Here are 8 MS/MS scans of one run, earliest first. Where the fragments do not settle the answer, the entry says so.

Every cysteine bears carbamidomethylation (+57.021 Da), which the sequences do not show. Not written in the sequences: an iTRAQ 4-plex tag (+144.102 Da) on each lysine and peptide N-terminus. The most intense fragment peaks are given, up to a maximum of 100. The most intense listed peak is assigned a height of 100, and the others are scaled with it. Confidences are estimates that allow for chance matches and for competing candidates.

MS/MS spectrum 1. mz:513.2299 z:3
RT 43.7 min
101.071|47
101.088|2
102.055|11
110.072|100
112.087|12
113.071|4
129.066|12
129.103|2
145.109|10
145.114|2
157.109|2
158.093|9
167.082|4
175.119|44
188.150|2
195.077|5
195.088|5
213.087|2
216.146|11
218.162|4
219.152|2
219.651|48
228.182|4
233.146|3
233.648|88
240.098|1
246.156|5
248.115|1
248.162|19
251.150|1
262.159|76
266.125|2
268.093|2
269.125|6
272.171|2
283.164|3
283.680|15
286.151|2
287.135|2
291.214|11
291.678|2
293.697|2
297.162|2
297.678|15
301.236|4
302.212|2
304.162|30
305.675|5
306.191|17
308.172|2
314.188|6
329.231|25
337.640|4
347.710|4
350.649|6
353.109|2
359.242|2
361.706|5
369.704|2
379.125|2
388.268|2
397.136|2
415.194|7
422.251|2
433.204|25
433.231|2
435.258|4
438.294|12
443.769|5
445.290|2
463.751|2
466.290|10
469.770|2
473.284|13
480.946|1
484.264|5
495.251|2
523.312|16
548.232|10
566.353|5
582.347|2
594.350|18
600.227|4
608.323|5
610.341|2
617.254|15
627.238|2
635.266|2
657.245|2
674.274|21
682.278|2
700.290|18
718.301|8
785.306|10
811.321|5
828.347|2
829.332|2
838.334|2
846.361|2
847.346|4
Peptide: ALHGAQTS(+79.97)DEER
Probability: 60%
Close rivals: ALHGAQT(+79.97)SDEER - 40%
Neutral mass: 1536.668 Da
Fragment ions (top candidate): 175.119 y1; 304.162 y2; 433.204 y3; 548.232 y4; 216.146 b1; 329.231 b2; 466.290 b3; 233.648 b3++; 523.312 b4; 262.159 b4++; 594.350 b5; 297.678 b5++; 361.706 b6++; 157.109 y1-H2O; 158.093 y1-NH3; 286.151 y2-H2O; 287.135 y2-NH3; 415.194 y3-H2O; 617.254 y5-H3PO4; 718.301 y6-H3PO4; 846.361 y7-H3PO4; 188.150 a1; 301.236 a2; 438.294 a3; 566.353 a5; 129.066 GA internal; 195.088 HG internal; 251.150 LH internal; 266.125 HGA internal; 308.172 LHG internal; 101.071 imm(Q); 102.055 imm(E); 110.072 imm(H); 112.087 imm(R-NH3); 145.109 whole tag

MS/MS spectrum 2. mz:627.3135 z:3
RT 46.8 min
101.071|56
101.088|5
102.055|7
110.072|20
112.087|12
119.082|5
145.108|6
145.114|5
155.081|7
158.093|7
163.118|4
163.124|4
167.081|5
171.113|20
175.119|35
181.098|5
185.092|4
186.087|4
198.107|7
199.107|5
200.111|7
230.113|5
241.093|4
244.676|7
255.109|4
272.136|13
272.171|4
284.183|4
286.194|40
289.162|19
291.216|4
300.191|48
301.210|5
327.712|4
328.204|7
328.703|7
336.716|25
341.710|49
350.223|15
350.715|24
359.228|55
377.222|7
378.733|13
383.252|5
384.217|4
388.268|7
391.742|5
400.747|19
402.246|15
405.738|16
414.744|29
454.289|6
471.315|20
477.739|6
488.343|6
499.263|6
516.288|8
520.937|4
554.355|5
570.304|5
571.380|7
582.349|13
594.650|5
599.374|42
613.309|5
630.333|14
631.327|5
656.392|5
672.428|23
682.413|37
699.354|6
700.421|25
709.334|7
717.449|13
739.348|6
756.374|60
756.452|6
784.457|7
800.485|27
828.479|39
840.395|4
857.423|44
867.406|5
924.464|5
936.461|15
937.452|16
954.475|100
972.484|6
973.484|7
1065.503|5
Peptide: RVAQTQPTGS(+79.97)NNINR
Probability: 99%
Backbone bonds with an ion: 10 of 14
Neutral mass: 1878.919 Da
Fragment ions: 175.119 y1; 289.162 y2; 402.246 y3; 516.288 y4; 630.333 y5; 301.210 b1; 471.315 b3; 599.374 b4; 300.191 b4++; 700.421 b5; 350.715 b5++; 828.479 b6; 414.744 b6++; 158.093 y1-NH3; 272.136 y2-NH3; 499.263 y4-NH3; 613.309 y5-NH3; 699.354 y6-H3PO4; 756.374 y7-H3PO4; 857.423 y8-H3PO4; 954.475 y9-H3PO4; 477.739 y9-H3PO4++; 383.252 b2-NH3; 454.289 b3-NH3; 582.349 b4-NH3; 682.413 b5-H2O; 341.710 b5-H2O++; 405.738 b6-H2O++; 571.380 a4; 672.428 a5; 800.485 a6; 594.650 prec-H3PO4+++; 171.113 VA internal; 181.098 PT-H2O internal; 199.107 PT internal; 230.113 QT internal; 101.071 imm(Q); 112.087 imm(R-NH3); 145.108 whole tag

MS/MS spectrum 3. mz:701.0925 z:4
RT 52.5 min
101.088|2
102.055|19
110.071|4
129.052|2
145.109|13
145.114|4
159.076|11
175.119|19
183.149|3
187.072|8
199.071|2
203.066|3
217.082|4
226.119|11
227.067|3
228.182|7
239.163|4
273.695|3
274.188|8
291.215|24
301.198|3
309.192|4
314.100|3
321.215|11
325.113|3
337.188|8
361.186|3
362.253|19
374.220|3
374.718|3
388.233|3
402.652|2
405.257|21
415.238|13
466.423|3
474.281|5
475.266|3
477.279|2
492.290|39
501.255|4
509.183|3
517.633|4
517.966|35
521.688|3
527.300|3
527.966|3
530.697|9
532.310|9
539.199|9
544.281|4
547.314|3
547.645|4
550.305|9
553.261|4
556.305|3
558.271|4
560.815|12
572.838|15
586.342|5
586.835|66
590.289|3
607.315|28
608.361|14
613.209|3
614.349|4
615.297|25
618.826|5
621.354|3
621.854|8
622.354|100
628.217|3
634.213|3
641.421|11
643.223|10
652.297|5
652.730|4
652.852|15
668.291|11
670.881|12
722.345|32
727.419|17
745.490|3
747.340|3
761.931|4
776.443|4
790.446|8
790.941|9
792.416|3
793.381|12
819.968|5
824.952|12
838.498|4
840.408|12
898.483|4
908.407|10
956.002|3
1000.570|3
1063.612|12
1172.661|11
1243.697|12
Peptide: KTARPNSEAPLS(+79.97)GSEDADDSNK
Probability: 95%
Backbone bonds with an ion: 12 of 21
Neutral mass: 2800.341 Da
Fragment ions: 291.215 y1; 405.257 y2; 492.290 y3; 607.315 y4; 722.345 y5; 793.381 y6; 908.407 y7; 745.490 b4; 1172.661 b8; 586.835 b8++; 1243.697 b9; 622.354 b9++; 415.238 b9+++; 670.881 b10++; 727.419 b11++; 274.188 y1-NH3; 388.233 y2-NH3; 474.281 y3-H2O; 475.266 y3-NH3; 590.289 y4-NH3; 761.931 b12-H3PO4++; 790.446 b13-H3PO4++; 898.483 b15-H3PO4++; 956.002 b16-H3PO4++; 159.076 DA-CO internal; 187.072 DA internal; 199.071 SE-H2O internal; 203.066 DS internal; 217.082 SE internal; 102.055 imm(E); 145.109 whole tag; 790.941 b13-H3PO4++ isotope

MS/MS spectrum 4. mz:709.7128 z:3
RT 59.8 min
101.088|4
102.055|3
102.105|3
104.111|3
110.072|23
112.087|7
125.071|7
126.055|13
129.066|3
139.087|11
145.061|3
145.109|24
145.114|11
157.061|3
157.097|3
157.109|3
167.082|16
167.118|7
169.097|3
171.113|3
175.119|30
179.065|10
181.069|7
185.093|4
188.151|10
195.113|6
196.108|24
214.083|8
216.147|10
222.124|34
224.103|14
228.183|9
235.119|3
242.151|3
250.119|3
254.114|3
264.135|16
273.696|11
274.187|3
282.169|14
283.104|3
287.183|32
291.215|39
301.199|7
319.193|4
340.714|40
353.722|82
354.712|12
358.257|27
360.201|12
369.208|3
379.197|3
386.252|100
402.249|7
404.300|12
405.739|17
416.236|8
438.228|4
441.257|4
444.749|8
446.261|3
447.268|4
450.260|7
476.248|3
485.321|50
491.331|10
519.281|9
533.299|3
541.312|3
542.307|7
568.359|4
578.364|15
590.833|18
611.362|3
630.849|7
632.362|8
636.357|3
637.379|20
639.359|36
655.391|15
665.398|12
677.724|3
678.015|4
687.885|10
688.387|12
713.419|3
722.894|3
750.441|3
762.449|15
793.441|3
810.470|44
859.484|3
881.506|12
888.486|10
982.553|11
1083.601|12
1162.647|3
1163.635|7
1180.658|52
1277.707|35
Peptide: AAVVTS(+79.97)PPPTTAPHKER
Probability: 80%
Close rivals: AAVVT(+79.97)SPPPTTAPHKER - 15%
Neutral mass: 2126.117 Da
Fragment ions (top candidate): 175.119 y1; 713.419 y4; 810.470 y5; 405.739 y5++; 881.506 y6; 441.257 y6++; 982.553 y7; 1083.601 y8; 542.307 y8++; 1180.658 y9; 590.833 y9++; 1277.707 y10; 639.359 y10++; 687.885 y11++; 216.147 b1; 287.183 b2; 386.252 b3; 485.321 b4; 157.109 y1-H2O; 793.441 y5-NH3; 533.299 y8-H2O++; 1162.647 y9-H2O; 1163.635 y9-NH3; 630.849 y10-NH3++; 568.359 b5-H2O; 655.391 b6-H3PO4; 188.151 a1; 358.257 a3; 167.118 PP-CO internal; 169.097 AP internal; 171.113 AV internal; 195.113 PP internal; 235.119 PH internal; 402.249 KE internal; 636.357 PHKE internal; 102.055 imm(E); 110.072 imm(H); 112.087 imm(R-NH3); 145.109 whole tag; 688.387 y11++ isotope

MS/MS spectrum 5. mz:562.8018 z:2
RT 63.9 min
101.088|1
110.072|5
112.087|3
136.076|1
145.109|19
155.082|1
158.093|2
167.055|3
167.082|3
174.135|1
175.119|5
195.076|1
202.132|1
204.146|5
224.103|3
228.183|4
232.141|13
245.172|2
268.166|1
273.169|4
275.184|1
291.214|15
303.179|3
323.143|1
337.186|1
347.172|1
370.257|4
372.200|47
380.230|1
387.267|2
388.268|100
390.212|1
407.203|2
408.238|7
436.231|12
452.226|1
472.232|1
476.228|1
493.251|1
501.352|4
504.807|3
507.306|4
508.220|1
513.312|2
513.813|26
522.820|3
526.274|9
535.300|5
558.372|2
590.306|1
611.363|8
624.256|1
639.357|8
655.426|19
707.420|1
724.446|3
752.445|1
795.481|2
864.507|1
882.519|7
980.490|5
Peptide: SAS(+79.97)PGLPK
Probability: 99%
Backbone bonds with an ion: 7 of 7
Neutral mass: 1123.589 Da
Fragment ions: 291.214 y1; 388.268 y2; 501.352 y3; 558.372 y4; 655.426 y5; 232.141 b1; 303.179 b2; 624.256 b5; 370.257 y2-H2O; 724.446 y6-H3PO4; 795.481 y7-H3PO4; 372.200 b3-H3PO4; 526.274 b5-H3PO4; 639.357 b6-H3PO4; 204.146 a1; 275.184 a2; 513.813 prec-H3PO4++; 155.082 PG internal; 268.166 PGL internal; 145.109 whole tag

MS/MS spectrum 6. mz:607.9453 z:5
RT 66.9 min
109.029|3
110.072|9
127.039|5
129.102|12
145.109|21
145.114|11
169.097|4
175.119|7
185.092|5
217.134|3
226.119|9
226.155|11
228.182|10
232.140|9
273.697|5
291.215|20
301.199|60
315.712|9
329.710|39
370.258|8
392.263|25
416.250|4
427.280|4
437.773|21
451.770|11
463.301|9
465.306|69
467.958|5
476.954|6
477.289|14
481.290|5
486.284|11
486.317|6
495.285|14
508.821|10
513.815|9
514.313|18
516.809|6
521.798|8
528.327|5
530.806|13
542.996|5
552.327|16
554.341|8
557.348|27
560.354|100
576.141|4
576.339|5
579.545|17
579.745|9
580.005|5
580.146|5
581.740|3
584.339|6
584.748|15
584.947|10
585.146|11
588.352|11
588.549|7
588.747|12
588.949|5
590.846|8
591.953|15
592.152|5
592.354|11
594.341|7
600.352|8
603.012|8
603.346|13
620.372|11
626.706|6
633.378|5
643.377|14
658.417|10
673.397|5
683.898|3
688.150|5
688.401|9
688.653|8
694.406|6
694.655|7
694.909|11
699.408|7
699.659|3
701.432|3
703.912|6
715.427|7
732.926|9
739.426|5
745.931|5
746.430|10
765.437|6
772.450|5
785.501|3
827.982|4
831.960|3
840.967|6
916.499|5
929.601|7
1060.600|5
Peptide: SGPKPFSAPKPQTS(+79.97)PSPKPATK
Probability: 80%
Close rivals: SGPKPFSAPKPQT(+79.97)SPSPKPATK - 15%
Neutral mass: 3034.690 Da
Fragment ions (top candidate): 291.215 y1; 392.263 y2; 463.301 y3; 560.354 y4; 929.601 y6; 465.306 y6++; 508.821 y7++; 557.348 y8++; 232.140 b1; 658.417 b4; 329.710 b4++; 451.770 b6++; 495.285 b7++; 1060.600 b8; 530.806 b8++; 715.427 b10++; 477.289 b10+++; 827.982 b12++; 552.327 b12+++; 486.284 b7-H2O++; 521.798 b8-H2O++; 588.352 prec-H3PO4^5; 169.097 AP internal; 185.092 PS internal; 226.119 PQ internal; 370.258 PK internal; 427.280 GPK internal; 528.327 SAPK internal; 554.341 PSPK internal; 772.450 PKPFSA internal; 145.109 whole tag; 588.549 prec-H3PO4^5 isotope; 588.747 prec-H3PO4^5 2nd isotope; 588.949 prec-H3PO4^5 3rd isotope

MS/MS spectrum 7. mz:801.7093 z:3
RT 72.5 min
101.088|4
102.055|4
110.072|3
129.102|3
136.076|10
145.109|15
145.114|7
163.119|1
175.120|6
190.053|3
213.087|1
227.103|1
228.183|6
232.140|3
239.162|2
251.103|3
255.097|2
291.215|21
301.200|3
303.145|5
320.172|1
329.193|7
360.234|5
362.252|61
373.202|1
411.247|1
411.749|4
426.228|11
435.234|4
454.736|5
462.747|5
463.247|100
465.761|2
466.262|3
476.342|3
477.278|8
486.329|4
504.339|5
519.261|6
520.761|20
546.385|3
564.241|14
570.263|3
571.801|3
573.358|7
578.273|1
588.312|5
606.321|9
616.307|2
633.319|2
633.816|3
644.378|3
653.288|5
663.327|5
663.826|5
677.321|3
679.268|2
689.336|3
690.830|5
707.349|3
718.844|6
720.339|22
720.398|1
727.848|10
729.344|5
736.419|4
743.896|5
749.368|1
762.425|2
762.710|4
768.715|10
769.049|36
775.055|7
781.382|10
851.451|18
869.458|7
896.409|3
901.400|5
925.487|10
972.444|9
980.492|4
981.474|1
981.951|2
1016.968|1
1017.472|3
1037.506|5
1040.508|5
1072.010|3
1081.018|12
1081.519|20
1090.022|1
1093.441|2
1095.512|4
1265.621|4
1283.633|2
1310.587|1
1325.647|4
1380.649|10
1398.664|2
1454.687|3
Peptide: SKS(+79.97)YDEGLDDYREDAK
Probability: 99%
Backbone bonds with an ion: 12 of 15
Neutral mass: 2402.106 Da
Fragment ions: 291.215 y1; 362.252 y2; 477.278 y3; 606.321 y4; 762.425 y5; 925.487 y6; 463.247 y6++; 1040.508 y7; 520.761 y7++; 578.273 y8++; 1325.647 y10; 663.327 y10++; 1454.687 y11; 727.848 y11++; 232.140 b1; 504.339 b2; 588.312 y4-H2O; 373.202 y5-NH3++; 454.736 y6-NH3++; 718.844 y11-H2O++; 901.400 y14-H3PO4++; 486.329 b2-H2O; 573.358 b3-H3PO4; 736.419 b4-H3PO4; 851.451 b5-H3PO4; 426.228 b5-H3PO4++; 980.492 b6-H3PO4; 1037.506 b7-H3PO4; 519.261 b7-H3PO4++; 1265.621 b9-H3PO4; 633.319 b9-H3PO4++; 1380.649 b10-H3PO4; 690.830 b10-H3PO4++; 972.444 b14-H3PO4++; 476.342 a2; 769.049 prec-H3PO4+++; 320.172 YR internal; 564.241 DYRE internal; 102.055 imm(E); 136.076 imm(Y); 145.109 whole tag; 663.826 y10++ isotope

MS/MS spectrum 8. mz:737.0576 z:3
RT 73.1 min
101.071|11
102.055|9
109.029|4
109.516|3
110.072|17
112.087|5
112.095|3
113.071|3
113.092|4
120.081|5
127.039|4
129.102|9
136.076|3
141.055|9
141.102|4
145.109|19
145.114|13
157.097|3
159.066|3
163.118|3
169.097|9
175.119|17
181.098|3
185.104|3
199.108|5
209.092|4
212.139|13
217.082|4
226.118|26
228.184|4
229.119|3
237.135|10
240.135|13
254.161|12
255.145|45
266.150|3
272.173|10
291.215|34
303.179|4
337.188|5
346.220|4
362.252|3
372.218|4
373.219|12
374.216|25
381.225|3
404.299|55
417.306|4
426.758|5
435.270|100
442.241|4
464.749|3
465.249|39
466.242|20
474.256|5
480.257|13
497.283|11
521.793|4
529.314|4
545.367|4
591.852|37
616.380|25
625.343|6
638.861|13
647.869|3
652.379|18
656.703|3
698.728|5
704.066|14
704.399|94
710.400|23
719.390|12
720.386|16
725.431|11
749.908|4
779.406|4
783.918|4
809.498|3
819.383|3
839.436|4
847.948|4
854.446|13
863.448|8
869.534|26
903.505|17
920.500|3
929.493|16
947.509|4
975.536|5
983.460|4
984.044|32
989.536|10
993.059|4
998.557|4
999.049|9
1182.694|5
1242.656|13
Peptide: KQS(+79.97)EADLAEPRPDLK
Probability: 99%
Backbone bonds with an ion: 7 of 14
Neutral mass: 2208.151 Da
Fragment ions: 291.215 y1; 404.299 y2; 616.380 y4; 869.534 y6; 435.270 y6++; 1182.694 y9; 591.852 y9++; 417.306 b1; 545.367 b2; 426.758 y6-NH3++; 783.918 y13-H3PO4++; 847.948 y14-H3PO4++; 372.218 b4-H3PO4++; 929.493 b6-H3PO4; 465.249 b6-H3PO4++; 521.793 b7-H3PO4++; 1242.656 b9-H3PO4; 854.446 b13-H3PO4++; 704.399 prec-H3PO4+++; 229.119 DL internal; 254.161 PR internal; 466.242 PRPD internal; 480.257 EPRP internal; 101.071 imm(Q); 102.055 imm(E); 112.087 imm(R-NH3); 145.109 whole tag

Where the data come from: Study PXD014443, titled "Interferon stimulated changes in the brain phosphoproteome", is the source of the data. Material from Mus musculus was analysed. Sample conditions: material: primary astrocytes; extract: singly phosphorylated peptides; fraction: 2. Protease: trypsin. Note that the instrument was Q Exactive.